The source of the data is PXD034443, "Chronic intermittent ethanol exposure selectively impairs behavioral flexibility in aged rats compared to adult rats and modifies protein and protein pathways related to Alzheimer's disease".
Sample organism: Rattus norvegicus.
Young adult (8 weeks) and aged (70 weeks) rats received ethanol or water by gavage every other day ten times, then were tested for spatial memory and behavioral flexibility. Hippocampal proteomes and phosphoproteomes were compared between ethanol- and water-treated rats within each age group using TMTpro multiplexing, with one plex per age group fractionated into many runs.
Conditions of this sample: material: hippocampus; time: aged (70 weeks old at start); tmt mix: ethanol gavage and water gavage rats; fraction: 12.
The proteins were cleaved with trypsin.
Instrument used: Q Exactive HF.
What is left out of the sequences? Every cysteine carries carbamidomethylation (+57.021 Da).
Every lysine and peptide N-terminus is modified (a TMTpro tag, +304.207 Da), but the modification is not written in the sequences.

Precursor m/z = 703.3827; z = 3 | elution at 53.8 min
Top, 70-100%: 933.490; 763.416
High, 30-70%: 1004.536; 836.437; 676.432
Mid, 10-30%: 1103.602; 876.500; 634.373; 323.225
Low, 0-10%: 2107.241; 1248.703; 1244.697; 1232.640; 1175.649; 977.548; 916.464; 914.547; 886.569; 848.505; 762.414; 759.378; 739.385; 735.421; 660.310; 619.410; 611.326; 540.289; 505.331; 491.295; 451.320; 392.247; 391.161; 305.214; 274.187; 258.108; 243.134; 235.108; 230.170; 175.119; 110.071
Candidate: SIEEIEVAPPQAHEVR (almost certain)
Elemental formula: C86[13C]7H151N23[15N]2O30
Mass error: +1.3 ppm
Matched intensity: 79%
Neutral mass: 2107.126 Da
Order not fixed by the main ion series: H13-E14
Peaks accounted for:
ion	m/z
H immonium	110.071
y1	175.119
IE internal	243.134
y2	274.187
cleaved tag	305.214
b1	392.247
b2	505.331
y4	540.289
y5	611.326
b3	634.373
PPQAHE internal	660.310
a4	735.421
y6	739.385
b4	763.416
y7	836.437
a5	848.505
b5	876.500
y8-NH3	916.464
y8	933.490
y9	1004.536
y10	1103.602
b8	1175.649
y11	1232.640